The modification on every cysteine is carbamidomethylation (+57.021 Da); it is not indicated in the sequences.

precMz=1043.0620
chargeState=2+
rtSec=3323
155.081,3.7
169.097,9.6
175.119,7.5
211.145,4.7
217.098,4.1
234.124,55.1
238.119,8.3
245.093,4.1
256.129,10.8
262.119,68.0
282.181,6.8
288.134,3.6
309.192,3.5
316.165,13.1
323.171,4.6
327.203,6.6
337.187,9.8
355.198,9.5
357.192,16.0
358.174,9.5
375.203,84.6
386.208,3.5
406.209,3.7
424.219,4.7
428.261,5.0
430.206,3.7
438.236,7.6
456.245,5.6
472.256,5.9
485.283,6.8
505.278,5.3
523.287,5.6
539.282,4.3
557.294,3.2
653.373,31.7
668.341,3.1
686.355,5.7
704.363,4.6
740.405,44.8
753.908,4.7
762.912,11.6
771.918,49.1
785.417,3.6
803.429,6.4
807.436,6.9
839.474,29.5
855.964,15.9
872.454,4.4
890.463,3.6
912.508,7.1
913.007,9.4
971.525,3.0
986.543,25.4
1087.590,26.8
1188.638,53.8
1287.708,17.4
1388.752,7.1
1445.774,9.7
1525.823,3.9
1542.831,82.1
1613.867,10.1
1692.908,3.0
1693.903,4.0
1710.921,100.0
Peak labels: int PG at 155.081, int PA at 169.097, y1 at 175.119, int LP at 211.145, a2 at 234.124, int PGT-H2O at 238.119, b2-NH3 at 245.093, int PGT at 256.129, b2 at 262.119, int LPA at 282.181, int PAPG at 323.171, int PGTV at 355.198, b3-H2O at 357.192, b3-NH3 at 358.174, b3 at 375.203, int PAPGT at 424.219, y4 at 428.261, int PGTVT at 456.245, b4 at 472.256, y5 at 485.283, int PAPGTV at 523.287, int PGTVTT at 557.294, y7 at 653.373, y8 at 740.405, y16-H2O++ at 762.912, y16++ at 771.918, y17++ at 807.436, y9 at 839.474, y18++ at 855.964, y19++ at 912.508, y19++ isotope at 913.007, y10 at 986.543, y11 at 1087.590, y12 at 1188.638, y13 at 1287.708, y14 at 1388.752, y15 at 1445.774, y16 at 1542.831, y17 at 1613.867, y18-H2O at 1692.908, y18-NH3 at 1693.903, y18 at 1710.921
Ranking:
#1 NFLPAPGTVTTFVSPAGPGVR: 0.99
Chemical formula: C96H149N25O27 | Theoretical neutral mass: 2084.1055 Da | Mass error: +1.9 ppm | Intensity explained: 89% | Bonds covered: 16 of 20 | Precursor neutral mass: 2084.109 Da | Order not shown by the fragments: N1-F2, P15-A16, P18-V20

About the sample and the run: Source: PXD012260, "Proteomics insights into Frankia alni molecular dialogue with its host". The biological material was derived from Frankia alni ACN14a. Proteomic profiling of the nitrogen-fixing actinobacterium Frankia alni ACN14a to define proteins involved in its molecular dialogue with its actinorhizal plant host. Recorded for this sample: strain: ACN14a. Digestion enzyme: trypsin. Measurements were performed with Q Exactive as the instrument.